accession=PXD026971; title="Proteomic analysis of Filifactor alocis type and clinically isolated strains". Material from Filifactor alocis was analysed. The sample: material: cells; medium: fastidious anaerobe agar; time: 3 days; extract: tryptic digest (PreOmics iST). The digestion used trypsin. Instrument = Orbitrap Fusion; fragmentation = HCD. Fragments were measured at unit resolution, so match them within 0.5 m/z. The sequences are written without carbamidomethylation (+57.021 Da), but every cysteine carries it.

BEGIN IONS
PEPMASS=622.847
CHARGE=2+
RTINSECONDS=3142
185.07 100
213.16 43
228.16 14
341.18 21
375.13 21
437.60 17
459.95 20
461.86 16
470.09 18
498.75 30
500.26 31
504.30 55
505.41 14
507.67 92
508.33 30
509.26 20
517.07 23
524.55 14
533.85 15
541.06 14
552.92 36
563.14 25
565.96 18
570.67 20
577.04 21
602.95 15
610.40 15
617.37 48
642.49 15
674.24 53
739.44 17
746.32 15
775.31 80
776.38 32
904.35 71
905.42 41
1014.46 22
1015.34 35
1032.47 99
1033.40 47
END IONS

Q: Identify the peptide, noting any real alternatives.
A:
* IVQETGIESLR, probability 99%

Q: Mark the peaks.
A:
  185.07 a2
  213.16 b2
  341.18 b3
  375.13 y3
  470.09 b4
  504.30 y4
  505.41 y4+i
  517.07 y9²⁺
  610.40 b6-H2O
  617.37 y5
  674.24 y6
  775.31 y7
  776.38 y7+i
  904.35 y8
  905.42 y8+i
  1014.46 y9-H2O
  1032.47 y9
  1033.40 y9+i

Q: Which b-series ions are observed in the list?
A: b2, b3 and b4.

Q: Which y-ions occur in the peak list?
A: y3, y4, y5, y6, y7, y8 and y9.

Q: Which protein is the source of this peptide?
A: Type IV pilus assembly protein PilM (HMPREF0389_00416, D6GS60), residues 354 to 364.